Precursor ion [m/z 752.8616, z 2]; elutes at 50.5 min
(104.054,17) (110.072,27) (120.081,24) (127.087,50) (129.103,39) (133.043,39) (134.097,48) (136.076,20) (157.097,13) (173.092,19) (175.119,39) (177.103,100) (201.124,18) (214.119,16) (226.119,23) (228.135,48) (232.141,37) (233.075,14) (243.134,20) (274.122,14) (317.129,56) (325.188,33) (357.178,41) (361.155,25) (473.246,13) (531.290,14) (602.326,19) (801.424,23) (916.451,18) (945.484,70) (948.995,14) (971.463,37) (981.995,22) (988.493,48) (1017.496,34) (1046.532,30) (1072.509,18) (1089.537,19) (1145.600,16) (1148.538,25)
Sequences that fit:
#1 [Carbamyl]-AIEMTDAQALADGR, strong
Formula: C60H101N19O24S; Monoisotopic mass: 1503.6988 Da; Error: +6.6 ppm; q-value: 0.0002; Organism: Candidatus Nitrospira; Order taken from the database: A1-I2, A7-Q8, L10-D12
Assigned peaks: 104.05 (immonium M) | 175.12 (y1) | 228.14 (b2) | 232.14 (y2) | 357.18 (b3) | 531.29 (y5) | 602.33 (y6) | 801.42 (y8) | 916.45 (y9) | 1017.50 (y10) | 1148.54 (y11)

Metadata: Sample source (organism): Candidatus Nitrospira inopinata. Digest: trypsin. The peptide ions were fragmented by HCD; the mass spectrometer was Q Exactive HF.